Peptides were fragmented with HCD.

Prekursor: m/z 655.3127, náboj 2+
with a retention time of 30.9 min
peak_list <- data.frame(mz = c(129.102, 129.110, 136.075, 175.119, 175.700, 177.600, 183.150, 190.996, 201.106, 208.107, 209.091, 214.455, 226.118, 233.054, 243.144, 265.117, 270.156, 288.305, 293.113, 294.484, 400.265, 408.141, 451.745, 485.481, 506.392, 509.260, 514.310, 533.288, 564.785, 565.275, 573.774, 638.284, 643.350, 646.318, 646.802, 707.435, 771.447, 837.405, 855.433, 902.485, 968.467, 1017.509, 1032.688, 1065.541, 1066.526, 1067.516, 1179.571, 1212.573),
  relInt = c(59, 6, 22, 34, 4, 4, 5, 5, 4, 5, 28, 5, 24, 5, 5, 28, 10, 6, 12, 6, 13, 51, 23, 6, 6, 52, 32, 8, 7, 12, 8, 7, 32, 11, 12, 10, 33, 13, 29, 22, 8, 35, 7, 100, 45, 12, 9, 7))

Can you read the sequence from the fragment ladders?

With a charge of 2+, the precursor at m/z 655.3127 amounts to 1308.611 Da as a neutral molecule.

Stepping through the y ions from the C-terminus, beginning from water plus a proton (19.018):
y1 175.119: +156.101 = R
y3 400.265: +225.146 = a mass that would fit K + P
y4 514.310: +114.045 = N
y5 643.350: +129.040 = E
y6 771.447: +128.097 = K
y7 902.485: +131.038 = M
y8 1017.509: +115.024 = D
Step from the final y ion to the whole peptide (MH+): 292.11 = a mass that would fit E + Y

Reading from the N-terminal end, the b series starts at a proton (1.007):
b2 293.113: +292.106 = a mass that would fit E + Y
b3 408.141: +115.028 = D

Combined: {292.106}DMKEN{225.146}R. These steps give only the mass of each gap.

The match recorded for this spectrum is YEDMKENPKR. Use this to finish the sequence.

Gap 292.106 -> YE (292.106)
Gap 225.146 -> PK (225.148)
Peptide mass: 1308.613 Da (calculated).

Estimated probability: 0.99
Fragment assignments: 175.119 (y1), 400.265 (y3), 514.310 (y4), 643.350 (y5), 771.447 (y6), 902.485 (y7), 451.745 (y7^2+), 1017.509 (y8), 509.260 (y8^2+), 573.774 (y9^2+), 293.113 (b2), 408.141 (b3), 565.275 (y9-NH3^2+), 265.117 (a2), 646.802 (p-NH3^2+), 136.075 (imm Y)